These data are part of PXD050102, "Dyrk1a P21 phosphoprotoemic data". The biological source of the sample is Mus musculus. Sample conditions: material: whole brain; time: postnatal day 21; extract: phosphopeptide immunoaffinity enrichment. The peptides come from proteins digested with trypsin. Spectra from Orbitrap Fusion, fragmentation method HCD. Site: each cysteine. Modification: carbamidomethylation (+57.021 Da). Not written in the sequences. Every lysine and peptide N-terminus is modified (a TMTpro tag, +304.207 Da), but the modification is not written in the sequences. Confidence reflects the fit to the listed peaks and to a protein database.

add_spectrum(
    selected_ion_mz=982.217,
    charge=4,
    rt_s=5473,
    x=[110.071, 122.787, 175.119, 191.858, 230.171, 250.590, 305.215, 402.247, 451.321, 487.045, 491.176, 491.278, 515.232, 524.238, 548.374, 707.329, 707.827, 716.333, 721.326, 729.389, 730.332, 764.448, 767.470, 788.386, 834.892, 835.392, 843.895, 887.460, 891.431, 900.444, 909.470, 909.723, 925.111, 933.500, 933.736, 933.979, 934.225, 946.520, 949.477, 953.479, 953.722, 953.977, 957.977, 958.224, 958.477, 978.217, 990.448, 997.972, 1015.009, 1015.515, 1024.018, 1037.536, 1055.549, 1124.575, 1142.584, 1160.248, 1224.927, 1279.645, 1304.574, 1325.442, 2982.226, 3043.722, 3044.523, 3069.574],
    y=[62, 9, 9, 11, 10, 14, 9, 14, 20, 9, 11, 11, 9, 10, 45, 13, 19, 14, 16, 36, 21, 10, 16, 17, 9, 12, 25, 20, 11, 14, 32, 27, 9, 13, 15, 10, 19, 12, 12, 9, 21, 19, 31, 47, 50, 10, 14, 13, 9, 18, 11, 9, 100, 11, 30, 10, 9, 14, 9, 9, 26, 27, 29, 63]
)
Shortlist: {"SGHSDS[Phospho]N[Deamidated]GFAGHINLPDLVQQSHSPAGTPTEGLGR": "fairly high"}
Molecular formula: C157[13C]7H255N48[15N]2O60P
Intensity explained: 37%
Species: Mus musculus
Stretches of unproven order: S1-D5, S6-L15, P16-S22, P25-A26, G27-T28, P29-E31, G32-G34
Annotated peaks: 1055.549 y11 | 110.071 imm. H | 729.389 y7 | 909.470 y18-NH3++ | 1142.584 y12 | 887.460 y9 | 1015.515 y20-H2O++ iso1 | 788.386 b5 | 721.326 b12-H3PO4++ | 402.247 y4 | 1279.645 y13 | 835.392 b14-H3PO4++ iso1 | 891.431 b15-H3PO4++ | 1024.018 y20++ | 1124.575 y12-H2O | 515.232 b8-H3PO4++ | 175.119 y1 | 834.892 b14-H3PO4++ | 305.215 whole tag | 1015.009 y20-H2O++ | 1037.536 y11-H2O